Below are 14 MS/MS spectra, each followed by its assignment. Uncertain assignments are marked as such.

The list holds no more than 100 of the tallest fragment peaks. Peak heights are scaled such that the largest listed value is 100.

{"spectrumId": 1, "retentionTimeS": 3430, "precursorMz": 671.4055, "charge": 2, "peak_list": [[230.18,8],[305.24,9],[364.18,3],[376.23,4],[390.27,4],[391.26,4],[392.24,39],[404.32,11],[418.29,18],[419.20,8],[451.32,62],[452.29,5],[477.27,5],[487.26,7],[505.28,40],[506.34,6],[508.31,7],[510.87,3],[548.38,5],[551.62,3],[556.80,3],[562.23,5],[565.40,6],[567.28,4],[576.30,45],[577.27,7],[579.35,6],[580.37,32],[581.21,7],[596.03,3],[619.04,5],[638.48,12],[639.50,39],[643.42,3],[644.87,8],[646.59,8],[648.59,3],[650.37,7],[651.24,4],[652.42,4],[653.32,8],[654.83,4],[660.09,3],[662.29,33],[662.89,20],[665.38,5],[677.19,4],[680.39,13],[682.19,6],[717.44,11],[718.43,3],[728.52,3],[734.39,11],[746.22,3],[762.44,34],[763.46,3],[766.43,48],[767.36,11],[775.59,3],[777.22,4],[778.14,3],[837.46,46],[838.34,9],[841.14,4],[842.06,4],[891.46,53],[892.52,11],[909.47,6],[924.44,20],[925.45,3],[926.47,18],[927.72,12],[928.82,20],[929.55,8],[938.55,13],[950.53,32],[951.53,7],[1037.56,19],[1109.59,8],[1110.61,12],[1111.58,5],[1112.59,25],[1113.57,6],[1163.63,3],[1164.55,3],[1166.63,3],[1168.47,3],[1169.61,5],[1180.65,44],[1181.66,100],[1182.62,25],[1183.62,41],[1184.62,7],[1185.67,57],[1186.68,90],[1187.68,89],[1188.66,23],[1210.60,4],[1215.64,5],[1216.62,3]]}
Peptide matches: {"[+304.2071]-FLPDGGK[+304.2071]": 0.60}
Matched peaks: 451.32 (y1) | 508.31 (y2) | 680.39 (y4) | 891.46 (b6) | 892.52 (b6+i)

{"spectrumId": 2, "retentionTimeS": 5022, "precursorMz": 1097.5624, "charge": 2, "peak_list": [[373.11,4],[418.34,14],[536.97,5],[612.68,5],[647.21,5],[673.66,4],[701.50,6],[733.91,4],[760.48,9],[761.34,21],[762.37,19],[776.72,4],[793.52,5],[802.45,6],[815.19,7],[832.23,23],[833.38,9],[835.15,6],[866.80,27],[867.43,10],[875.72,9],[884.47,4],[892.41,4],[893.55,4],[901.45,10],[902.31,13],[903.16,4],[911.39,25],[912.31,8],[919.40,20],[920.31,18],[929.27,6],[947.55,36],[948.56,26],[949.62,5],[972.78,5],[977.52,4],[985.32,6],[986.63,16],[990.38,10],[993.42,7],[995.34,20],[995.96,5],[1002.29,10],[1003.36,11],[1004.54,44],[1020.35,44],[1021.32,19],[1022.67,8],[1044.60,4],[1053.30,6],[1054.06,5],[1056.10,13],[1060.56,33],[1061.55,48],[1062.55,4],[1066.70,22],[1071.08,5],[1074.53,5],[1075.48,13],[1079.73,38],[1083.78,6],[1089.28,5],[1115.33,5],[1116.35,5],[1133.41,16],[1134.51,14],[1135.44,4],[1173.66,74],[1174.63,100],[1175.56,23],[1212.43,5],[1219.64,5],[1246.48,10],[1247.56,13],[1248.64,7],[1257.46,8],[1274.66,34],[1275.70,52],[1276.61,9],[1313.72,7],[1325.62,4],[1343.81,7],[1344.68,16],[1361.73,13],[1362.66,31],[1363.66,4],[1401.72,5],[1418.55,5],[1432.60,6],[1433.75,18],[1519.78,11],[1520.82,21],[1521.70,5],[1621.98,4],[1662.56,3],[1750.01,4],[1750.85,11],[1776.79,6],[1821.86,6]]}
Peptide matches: unidentified

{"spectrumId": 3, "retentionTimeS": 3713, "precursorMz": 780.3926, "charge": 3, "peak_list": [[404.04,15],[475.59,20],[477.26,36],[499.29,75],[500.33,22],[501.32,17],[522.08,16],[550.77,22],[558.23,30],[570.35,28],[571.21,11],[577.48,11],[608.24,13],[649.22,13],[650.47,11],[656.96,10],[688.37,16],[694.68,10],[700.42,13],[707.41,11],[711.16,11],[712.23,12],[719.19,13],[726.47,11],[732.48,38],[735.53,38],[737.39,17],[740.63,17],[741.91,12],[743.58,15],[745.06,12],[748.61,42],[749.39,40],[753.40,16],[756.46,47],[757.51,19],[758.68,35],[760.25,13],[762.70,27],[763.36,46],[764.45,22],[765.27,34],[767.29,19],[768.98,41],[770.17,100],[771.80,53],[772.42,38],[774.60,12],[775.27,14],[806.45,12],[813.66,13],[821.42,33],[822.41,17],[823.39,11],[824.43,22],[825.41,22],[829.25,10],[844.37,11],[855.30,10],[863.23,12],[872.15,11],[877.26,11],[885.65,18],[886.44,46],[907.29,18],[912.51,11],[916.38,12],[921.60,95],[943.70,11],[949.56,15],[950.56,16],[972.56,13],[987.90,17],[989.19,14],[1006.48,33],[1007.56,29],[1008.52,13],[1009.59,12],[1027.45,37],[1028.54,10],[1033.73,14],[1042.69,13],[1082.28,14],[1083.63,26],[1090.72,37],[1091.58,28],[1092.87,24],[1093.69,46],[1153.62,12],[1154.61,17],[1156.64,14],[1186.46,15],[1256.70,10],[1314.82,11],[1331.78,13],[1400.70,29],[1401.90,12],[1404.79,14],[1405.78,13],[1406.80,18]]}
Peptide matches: {"[+304.2071]-GNFGGSFAGSFGGAGGHAPGVAR": 0.95}
Modified residues: a TMTpro tag on the N-terminus
Calculated monoisotopic mass: 2338.1528 Da
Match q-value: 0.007
Matched peaks: 475.59 (y11^2) | 499.29 (y5) | 500.33 (y5+i) | 570.35 (y6) | 571.21 (y6+i) | 577.48 (y13^2) | 649.22 (y15^2) | 707.41 (y7) | 737.39 (b5) | 758.68 (y17^2) | 774.60 (precursor-H2O^3) | 806.45 (b6-H2O) | 821.42 (y9) | 822.41 (y9+i) | 824.43 (b6) | 885.65 (b17^2) | 949.56 (y11) | 1006.48 (y12) | 1153.62 (y13) | 1186.46 (b10)

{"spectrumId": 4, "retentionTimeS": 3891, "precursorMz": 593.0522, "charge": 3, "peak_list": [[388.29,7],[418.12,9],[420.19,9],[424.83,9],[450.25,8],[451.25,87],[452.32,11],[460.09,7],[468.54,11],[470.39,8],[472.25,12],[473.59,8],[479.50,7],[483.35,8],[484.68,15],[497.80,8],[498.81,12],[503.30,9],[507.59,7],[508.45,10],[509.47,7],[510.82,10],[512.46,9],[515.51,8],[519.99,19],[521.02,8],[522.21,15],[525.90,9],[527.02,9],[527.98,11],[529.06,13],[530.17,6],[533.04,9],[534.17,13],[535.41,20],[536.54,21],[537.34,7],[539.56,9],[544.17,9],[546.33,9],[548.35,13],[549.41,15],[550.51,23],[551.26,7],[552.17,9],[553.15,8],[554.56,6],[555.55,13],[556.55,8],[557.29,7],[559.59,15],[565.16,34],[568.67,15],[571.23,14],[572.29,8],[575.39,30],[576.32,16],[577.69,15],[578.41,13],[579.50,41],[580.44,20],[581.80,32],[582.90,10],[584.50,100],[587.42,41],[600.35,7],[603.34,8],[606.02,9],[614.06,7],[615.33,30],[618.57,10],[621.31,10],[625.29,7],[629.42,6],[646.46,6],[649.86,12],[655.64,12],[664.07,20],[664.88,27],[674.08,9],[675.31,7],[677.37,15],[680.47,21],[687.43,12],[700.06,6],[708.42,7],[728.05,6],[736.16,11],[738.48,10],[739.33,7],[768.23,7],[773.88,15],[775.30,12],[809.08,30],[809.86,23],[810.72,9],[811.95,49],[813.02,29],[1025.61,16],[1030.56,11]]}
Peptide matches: not identified

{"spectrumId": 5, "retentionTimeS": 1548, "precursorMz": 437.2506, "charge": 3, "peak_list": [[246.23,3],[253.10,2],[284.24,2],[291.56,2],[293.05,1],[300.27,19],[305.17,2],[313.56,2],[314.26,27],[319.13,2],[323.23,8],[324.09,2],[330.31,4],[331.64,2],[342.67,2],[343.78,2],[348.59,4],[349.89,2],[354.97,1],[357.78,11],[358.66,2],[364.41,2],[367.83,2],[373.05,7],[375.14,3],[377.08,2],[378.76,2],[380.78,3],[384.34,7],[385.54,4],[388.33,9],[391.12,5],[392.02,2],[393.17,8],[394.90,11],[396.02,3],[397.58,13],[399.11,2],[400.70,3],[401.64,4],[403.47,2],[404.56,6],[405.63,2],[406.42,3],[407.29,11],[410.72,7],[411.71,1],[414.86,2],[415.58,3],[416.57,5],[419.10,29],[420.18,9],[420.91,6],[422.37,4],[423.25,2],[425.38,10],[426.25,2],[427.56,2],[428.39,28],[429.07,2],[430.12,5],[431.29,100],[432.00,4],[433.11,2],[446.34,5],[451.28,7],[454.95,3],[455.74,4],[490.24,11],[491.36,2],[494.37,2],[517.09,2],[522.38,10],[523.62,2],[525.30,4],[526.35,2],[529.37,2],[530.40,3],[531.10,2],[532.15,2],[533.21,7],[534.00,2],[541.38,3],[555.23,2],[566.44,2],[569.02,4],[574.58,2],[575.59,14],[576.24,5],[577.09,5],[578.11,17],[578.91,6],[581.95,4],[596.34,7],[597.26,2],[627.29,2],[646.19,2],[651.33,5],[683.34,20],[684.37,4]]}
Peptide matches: no reliable match

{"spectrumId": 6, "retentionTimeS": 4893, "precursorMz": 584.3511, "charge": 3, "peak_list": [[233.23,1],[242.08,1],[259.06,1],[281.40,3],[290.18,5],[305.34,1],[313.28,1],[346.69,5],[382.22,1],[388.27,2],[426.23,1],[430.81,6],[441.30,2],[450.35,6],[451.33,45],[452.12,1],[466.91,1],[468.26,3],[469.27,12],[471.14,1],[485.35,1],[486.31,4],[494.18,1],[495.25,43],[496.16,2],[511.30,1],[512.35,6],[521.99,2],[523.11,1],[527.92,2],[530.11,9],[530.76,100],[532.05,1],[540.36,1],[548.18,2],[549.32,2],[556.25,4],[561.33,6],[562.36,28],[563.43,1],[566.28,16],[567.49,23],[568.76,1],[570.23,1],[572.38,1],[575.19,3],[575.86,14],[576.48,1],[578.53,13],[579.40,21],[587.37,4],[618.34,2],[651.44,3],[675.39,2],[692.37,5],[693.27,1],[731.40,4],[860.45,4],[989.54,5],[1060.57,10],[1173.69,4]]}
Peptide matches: unidentified

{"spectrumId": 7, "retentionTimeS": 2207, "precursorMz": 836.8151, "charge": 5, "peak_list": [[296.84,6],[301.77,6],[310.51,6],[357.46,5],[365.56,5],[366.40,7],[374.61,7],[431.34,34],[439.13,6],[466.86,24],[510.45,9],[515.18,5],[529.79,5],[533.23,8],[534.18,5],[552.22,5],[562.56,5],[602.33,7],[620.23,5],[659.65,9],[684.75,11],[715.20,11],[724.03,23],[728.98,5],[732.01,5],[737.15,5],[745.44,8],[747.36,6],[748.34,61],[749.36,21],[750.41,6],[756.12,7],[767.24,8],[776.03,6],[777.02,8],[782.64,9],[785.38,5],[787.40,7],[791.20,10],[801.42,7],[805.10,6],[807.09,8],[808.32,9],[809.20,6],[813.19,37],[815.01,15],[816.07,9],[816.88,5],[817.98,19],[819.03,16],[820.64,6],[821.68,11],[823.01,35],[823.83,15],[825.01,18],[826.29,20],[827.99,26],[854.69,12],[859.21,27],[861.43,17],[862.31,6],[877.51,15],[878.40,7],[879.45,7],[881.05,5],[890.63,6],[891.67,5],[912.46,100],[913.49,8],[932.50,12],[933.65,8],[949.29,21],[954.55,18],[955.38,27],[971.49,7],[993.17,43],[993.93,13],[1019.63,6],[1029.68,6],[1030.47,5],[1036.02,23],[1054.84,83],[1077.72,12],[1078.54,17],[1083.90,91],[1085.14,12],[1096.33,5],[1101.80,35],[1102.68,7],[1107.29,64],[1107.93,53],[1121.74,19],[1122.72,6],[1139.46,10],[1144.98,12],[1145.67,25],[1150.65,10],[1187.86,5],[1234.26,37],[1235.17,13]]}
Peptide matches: {"[+304.2071]-NNSQIASGQNQPQAAAGSHQLSM[+15.9949]GQPHNAAGPSPHTLR": 0.45}
Matched peaks: 431.34 (b5^2) | 533.23 (b2) | 602.33 (b3-H2O) | 620.23 (b3) | 748.34 (b4) | 749.36 (b4+i) | 861.43 (b5) | 862.31 (b5+i) | 912.46 (y27^3) | 932.50 (b6) | 933.65 (b6+i) | 993.17 (y29^3) | 1019.63 (b7) | 1054.84 (y31^3) | 1083.90 (b19^2 or y32^3) | 1107.29 (y33^3)

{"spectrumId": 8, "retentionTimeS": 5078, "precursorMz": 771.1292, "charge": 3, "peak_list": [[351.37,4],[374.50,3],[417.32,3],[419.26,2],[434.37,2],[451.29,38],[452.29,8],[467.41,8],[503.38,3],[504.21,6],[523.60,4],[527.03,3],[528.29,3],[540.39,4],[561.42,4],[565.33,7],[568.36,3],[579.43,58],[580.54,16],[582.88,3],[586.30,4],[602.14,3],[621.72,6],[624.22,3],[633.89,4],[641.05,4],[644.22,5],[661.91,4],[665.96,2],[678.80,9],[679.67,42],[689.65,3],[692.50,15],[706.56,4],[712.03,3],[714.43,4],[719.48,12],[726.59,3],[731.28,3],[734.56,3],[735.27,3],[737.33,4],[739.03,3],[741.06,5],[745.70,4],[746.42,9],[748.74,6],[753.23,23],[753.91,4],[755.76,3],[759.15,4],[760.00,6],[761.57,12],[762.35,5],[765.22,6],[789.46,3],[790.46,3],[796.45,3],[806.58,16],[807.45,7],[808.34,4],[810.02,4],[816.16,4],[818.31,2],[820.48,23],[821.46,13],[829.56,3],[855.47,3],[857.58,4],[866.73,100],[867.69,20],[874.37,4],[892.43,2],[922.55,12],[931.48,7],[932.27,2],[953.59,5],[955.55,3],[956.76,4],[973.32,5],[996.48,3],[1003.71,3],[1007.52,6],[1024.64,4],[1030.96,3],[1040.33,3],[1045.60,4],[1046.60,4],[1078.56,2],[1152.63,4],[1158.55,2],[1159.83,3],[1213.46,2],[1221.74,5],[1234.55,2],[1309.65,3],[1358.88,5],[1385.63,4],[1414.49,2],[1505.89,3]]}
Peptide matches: no confident match

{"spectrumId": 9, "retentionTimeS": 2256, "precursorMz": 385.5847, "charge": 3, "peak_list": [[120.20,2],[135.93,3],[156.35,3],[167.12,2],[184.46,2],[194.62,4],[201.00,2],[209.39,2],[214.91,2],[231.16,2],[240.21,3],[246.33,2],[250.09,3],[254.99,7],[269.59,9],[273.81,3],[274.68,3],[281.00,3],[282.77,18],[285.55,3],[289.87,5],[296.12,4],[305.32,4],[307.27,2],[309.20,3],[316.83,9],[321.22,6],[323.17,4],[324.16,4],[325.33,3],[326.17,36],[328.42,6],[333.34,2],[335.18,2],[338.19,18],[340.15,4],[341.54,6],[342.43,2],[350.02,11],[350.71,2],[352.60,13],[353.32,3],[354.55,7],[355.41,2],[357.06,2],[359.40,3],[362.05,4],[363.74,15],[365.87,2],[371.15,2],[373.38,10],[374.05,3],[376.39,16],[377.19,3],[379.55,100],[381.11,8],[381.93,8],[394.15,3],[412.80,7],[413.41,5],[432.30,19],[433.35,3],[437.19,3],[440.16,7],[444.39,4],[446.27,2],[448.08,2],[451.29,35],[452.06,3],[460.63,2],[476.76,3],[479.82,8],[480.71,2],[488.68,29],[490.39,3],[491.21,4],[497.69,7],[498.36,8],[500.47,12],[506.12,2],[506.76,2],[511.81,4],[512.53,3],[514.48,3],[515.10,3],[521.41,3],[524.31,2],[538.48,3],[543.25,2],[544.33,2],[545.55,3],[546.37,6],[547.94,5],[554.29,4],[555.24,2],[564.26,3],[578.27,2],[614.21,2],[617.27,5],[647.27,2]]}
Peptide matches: no reliable match

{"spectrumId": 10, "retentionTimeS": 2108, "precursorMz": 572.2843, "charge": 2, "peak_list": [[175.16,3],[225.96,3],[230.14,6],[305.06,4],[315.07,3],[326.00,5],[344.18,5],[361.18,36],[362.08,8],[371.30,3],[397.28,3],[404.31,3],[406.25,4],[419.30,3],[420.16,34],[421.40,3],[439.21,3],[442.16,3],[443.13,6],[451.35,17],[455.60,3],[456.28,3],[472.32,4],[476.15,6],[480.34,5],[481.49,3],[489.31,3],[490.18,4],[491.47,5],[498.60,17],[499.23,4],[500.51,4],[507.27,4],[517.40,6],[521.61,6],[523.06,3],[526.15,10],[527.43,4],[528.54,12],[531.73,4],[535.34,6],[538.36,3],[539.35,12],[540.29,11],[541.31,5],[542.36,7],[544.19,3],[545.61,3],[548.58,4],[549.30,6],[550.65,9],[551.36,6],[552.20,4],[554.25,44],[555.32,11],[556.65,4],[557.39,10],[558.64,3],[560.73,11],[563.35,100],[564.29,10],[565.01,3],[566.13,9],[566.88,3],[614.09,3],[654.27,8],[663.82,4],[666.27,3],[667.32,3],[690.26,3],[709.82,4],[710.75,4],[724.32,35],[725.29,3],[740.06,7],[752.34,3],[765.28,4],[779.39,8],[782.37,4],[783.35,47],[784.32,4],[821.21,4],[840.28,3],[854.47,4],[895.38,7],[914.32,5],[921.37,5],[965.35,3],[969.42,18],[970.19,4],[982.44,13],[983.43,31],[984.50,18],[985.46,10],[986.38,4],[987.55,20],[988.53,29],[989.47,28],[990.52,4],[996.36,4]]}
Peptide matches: {"[+304.2071]-DSFEGER": 0.60}
Matched peaks: 175.16 (y1) | 344.18 (y3-NH3) | 361.18 (y3) | 362.08 (y3+i) | 420.16 (b1) | 489.31 (b2-H2O) | 490.18 (y4) | 507.27 (b2) | 563.35 (precursor-H2O^2) | 654.27 (b3) | 724.32 (y6) | 725.29 (y6+i) | 783.35 (b4) | 784.32 (b4+i) | 840.28 (b5) | 969.42 (b6)

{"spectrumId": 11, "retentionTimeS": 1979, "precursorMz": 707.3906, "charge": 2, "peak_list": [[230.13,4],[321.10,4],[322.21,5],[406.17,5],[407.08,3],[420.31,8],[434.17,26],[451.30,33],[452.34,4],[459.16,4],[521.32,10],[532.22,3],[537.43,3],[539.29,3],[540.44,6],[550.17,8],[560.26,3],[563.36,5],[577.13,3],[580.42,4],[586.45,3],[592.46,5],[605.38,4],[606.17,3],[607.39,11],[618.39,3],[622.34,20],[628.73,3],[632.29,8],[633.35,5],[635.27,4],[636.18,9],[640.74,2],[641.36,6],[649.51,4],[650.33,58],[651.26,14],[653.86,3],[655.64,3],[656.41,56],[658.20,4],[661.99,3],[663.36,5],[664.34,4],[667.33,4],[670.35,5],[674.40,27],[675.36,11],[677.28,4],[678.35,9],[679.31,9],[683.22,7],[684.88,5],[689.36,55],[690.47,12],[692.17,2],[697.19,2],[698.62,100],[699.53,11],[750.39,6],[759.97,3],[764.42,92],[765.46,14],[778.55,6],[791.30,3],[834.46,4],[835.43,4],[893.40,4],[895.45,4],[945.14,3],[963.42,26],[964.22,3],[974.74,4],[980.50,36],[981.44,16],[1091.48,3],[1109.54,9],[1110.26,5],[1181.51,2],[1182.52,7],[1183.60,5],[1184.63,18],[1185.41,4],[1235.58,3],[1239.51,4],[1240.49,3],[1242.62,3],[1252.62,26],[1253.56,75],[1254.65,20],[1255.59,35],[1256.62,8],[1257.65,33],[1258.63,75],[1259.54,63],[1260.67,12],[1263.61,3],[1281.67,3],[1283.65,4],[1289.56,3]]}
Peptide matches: {"[+304.2071]-ESEPSEK[+304.2071]": 0.85}
Modified residues: a TMTpro tag on the N-terminus and a TMTpro tag on K7
Calculated monoisotopic mass: 1412.7644 Da
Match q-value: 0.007
Matched peaks: 406.17 (a1) | 434.17 (b1) | 451.30 (y1) | 452.34 (y1+i) | 521.32 (b2) | 563.36 (y2-NH3) | 580.42 (y2) | 622.34 (a3) | 632.29 (b3-H2O) | 650.33 (b3) | 651.26 (b3+i) | 667.33 (y3) | 698.62 (precursor-H2O^2) | 764.42 (y4) | 765.46 (y4+i) | 834.46 (b5) | 893.40 (y5) | 963.42 (b6) | 980.50 (y6) | 981.44 (y6+i)

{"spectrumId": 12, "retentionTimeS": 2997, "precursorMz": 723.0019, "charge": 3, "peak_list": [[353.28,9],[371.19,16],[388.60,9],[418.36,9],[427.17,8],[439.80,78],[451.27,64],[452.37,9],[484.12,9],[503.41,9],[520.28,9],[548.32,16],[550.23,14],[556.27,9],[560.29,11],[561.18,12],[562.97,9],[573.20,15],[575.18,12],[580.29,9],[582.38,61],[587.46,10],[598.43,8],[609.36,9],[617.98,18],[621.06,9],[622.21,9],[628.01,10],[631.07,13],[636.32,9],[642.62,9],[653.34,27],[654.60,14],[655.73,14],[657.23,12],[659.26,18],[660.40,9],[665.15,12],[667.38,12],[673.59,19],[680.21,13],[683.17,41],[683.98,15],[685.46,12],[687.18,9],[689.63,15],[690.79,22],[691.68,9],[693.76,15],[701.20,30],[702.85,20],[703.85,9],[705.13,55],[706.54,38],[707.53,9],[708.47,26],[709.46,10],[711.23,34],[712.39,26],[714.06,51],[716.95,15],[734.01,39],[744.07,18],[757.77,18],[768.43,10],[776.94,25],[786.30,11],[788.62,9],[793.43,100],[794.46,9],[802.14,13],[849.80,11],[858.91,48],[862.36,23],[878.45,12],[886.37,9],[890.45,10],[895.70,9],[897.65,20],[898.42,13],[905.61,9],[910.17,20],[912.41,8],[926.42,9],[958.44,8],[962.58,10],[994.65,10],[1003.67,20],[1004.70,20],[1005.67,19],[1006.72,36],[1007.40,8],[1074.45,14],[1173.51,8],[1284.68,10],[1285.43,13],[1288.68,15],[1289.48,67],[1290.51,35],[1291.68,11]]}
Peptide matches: unidentified

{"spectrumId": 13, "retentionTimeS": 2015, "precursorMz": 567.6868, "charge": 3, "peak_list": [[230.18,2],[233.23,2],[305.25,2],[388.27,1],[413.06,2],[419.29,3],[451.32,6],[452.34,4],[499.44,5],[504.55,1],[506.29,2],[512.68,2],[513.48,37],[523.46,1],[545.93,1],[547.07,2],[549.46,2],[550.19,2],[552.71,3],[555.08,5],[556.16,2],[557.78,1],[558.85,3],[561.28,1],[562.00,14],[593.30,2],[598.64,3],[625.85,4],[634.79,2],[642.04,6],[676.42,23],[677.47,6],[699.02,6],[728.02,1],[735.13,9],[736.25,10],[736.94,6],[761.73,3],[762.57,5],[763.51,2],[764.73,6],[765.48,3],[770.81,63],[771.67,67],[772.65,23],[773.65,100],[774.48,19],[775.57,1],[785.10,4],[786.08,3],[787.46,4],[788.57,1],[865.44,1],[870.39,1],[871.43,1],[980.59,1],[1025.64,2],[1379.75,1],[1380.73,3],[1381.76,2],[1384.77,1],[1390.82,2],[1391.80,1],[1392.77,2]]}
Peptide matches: {"[+304.2071]-NSSK[+304.2071]PQK[+304.2071]": 0.95}
Modified residues: a TMTpro tag on the N-terminus, a TMTpro tag on K4 and a TMTpro tag on K7
Calculated monoisotopic mass: 1700.0403 Da
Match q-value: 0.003
Matched peaks: 419.29 (b1) | 451.32 (y1) | 513.48 (b4^2) | 555.08 (y4^2) | 598.64 (y5^2) | 625.85 (b6^2) | 642.04 (y6^2) | 676.42 (y3) | 677.47 (y3+i) | 1025.64 (b4)

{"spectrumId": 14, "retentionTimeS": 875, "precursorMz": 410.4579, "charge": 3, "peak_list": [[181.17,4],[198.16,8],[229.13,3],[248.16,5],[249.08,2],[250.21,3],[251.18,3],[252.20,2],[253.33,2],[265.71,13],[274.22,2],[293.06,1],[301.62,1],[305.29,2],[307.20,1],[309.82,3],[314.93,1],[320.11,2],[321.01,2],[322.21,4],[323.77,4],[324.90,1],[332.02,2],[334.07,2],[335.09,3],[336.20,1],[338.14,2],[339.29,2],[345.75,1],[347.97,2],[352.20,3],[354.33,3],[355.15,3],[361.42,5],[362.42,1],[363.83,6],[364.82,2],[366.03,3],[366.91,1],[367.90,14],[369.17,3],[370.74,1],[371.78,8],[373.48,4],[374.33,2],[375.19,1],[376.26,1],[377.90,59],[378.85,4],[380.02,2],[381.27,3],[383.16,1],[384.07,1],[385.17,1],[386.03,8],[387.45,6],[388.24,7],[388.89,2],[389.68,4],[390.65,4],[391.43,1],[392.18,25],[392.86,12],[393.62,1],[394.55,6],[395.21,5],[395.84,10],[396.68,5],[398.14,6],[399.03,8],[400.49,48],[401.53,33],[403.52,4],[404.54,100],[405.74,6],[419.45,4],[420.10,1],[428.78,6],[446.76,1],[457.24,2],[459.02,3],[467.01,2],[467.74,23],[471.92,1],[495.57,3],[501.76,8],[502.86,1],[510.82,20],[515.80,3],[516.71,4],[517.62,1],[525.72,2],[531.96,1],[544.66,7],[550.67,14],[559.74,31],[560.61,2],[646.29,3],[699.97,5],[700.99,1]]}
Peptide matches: no peptide assigned

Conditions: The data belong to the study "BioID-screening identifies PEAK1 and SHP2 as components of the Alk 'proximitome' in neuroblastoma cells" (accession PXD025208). organism=Homo sapiens. Sample details: strain: neuroblastoma cell line expressing inducible ALK-BirA*; material: cells; extract: streptavidin pull-down of biotinylated proteins. Digestion enzyme: trypsin. MS instrument: Orbitrap Fusion Lumos | fragmentation: CID. Fragment masses are of low resolution, good to about 0.5 m/z.